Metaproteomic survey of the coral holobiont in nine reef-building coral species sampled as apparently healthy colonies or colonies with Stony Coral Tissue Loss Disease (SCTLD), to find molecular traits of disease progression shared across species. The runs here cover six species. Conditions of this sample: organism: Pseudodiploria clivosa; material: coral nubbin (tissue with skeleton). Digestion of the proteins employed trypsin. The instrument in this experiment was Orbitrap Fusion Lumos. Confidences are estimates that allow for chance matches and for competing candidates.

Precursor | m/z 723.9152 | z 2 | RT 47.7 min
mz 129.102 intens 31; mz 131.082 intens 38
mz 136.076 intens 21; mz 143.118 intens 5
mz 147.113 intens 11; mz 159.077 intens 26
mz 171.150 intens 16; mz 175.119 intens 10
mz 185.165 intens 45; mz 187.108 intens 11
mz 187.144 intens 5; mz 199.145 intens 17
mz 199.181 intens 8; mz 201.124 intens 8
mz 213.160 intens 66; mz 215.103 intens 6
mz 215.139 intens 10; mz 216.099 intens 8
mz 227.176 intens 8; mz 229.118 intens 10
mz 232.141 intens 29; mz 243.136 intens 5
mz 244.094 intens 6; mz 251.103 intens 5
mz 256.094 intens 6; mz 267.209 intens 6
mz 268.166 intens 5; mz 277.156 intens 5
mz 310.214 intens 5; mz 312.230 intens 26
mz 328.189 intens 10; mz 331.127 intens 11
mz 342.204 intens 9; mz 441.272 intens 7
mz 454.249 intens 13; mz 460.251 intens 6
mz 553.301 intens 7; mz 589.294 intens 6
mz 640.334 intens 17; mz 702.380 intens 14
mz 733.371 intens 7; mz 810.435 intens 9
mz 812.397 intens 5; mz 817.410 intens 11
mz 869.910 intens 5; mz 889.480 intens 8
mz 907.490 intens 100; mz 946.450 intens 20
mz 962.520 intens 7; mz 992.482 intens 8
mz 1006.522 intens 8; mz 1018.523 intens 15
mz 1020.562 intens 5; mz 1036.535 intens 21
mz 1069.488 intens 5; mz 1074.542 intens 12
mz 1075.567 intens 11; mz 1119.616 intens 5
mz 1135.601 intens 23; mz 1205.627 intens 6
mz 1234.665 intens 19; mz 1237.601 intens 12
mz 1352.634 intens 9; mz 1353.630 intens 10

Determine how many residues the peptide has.
14 residues in total.

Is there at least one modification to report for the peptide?
No modification to report.

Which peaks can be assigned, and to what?
147.113: y1 +K; 553.301: y5; 640.334: y6 +S; 810.435: y8 +GI; 907.490: y9 +P; 454.249: y9^2; 1036.535: y10 +E; 1135.601: y11 +V; 1234.665: y12 +V; 213.160: b2 +LV; 312.230: b3 +V; 129.102: y1-H2O; 277.156: y2-NH3; 889.480: y9-H2O; 1018.523: y10-H2O; 185.165: a2; 131.082: internal AS-CO; 159.077: internal AS; 171.150: internal VV-CO; 199.145: internal VV; 201.124: internal IS; 229.118: internal VE; 268.166: internal PGI; 328.189: internal VVE

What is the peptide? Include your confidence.
LVVVEPGISTASFK
Estimated confidence: almost certain
Alternative assignments: none